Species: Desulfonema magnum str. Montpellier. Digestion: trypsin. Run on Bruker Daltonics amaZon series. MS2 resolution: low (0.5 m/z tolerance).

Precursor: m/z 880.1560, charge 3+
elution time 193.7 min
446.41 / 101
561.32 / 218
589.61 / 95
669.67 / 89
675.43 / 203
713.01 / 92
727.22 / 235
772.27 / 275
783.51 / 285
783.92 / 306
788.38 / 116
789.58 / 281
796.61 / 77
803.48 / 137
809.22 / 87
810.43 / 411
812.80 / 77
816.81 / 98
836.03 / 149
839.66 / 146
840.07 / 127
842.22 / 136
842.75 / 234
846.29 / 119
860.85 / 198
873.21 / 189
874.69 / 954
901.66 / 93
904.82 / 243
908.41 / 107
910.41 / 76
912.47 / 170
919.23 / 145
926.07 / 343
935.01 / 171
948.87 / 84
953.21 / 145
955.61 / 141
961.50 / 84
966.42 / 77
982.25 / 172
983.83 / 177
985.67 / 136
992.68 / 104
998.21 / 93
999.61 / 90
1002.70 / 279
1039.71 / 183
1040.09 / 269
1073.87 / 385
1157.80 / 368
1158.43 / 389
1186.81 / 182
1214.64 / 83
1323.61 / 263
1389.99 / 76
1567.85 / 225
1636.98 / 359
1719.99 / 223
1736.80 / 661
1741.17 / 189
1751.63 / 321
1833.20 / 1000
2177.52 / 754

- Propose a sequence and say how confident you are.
  NPLHVLESAILGAHIATIPFNVLAK, very high

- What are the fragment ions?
  788.38 y7 | 901.66 y8 | 1002.70 y9 | 1073.87 y10 | 1186.81 y11 | 1323.61 y12 | 839.66 y16(2+) | 2177.52 y21 | 1157.80 y22(2+) | 772.27 y22(3+) | 1214.64 y23(2+) | 561.32 b5 | 803.48 b7 | 961.50 b9 | 727.22 b14(2+) | 783.92 b15(2+) | 1636.98 b16 | 926.07 b18(2+) | 985.67 y9-NH3 | 910.41 y18-NH3(2+) | 1719.99 b17-H2O | 1833.20 b18-H2O | 966.42 b19-NH3(2+)

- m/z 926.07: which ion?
  For m/z 926.07, the assignment is b18(2+): the first 18 residues (NPLHVLESAILGAHIATI), charge 2+.